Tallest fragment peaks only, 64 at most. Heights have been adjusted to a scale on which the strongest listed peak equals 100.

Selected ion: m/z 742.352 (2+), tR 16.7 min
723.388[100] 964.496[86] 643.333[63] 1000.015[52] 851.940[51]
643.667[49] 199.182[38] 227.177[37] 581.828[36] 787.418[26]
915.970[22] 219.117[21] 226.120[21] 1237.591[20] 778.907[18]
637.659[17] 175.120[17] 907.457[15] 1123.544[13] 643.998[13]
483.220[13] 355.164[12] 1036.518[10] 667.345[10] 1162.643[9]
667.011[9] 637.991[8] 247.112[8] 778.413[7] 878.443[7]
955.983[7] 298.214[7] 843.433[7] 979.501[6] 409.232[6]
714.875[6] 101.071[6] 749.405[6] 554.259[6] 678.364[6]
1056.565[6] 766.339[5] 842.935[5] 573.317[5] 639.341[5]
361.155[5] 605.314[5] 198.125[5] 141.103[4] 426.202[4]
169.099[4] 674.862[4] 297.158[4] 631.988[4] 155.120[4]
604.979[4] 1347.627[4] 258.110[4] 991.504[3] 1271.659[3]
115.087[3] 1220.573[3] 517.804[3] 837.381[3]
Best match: M(ox)VNSGTEATMSALR (highly likely, 90%)
Modified residues: oxidation on M1
Molecular formula: C58H102N18O23S2
Calculated mass: 1482.6807 Da
Share of listed intensity explained: 13%
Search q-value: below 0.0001
Source protein: Glutamate-1-semialdehyde 2,1-aminomutase (hemL, A0A8S0Y379)
Residues: 115-128
Stretches of unproven order: M1-V2, T9-L13
Labelled peaks:
723.388[100][n/a] 964.496[86][n/a] 643.333[63][n/a] 1000.015[52][n/a] 851.940[51][n/a]
643.667[49][n/a] 199.182[38][n/a] 227.177[37][n/a] 581.828[36][n/a] 787.418[26][n/a]
915.970[22][n/a] 219.117[21][a2] 226.120[21][n/a] 1237.591[20][y12] 778.907[18][n/a]
637.659[17][n/a] 175.120[17][y1] 907.457[15][n/a] 1123.544[13][y11] 643.998[13][n/a]
483.220[13][n/a] 355.164[12][n/a] 1036.518[10][y10] 667.345[10][n/a] 1162.643[9][n/a]
667.011[9][n/a] 637.991[8][n/a] 247.112[8][b2] 778.413[7][n/a] 878.443[7][y8]
955.983[7][n/a] 298.214[7][n/a] 843.433[7][n/a] 979.501[6][y9] 409.232[6][n/a]
714.875[6][n/a] 101.071[6][n/a] 749.405[6][y7] 554.259[6][n/a] 678.364[6][y6]
1056.565[6][n/a] 766.339[5][n/a] 842.935[5][n/a] 573.317[5][n/a] 639.341[5][n/a]
361.155[5][b3] 605.314[5][n/a] 198.125[5][n/a] 141.103[4][n/a] 426.202[4][n/a]
169.099[4][n/a] 674.862[4][n/a] 297.158[4][b3-CH4SO] 631.988[4][n/a] 155.120[4][n/a]
604.979[4][n/a] 1347.627[4][n/a] 258.110[4][n/a] 991.504[3][n/a] 1271.659[3][n/a]
115.087[3][n/a] 1220.573[3][y12-NH3] 517.804[3][n/a] 837.381[3][n/a]

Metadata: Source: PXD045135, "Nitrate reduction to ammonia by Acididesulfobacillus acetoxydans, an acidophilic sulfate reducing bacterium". Material from Acididesulfobacillus acetoxydans was analysed. Recorded for this sample: strain: DSM 29876; material: cells; medium: anoxic basal medium with glycerol and yeast extract; time: mid-exponential phase; treatment: nitrate as electron acceptor (20 mM nitrate). The digestion used trypsin. Setup: Orbitrap Exploris 480, HCD.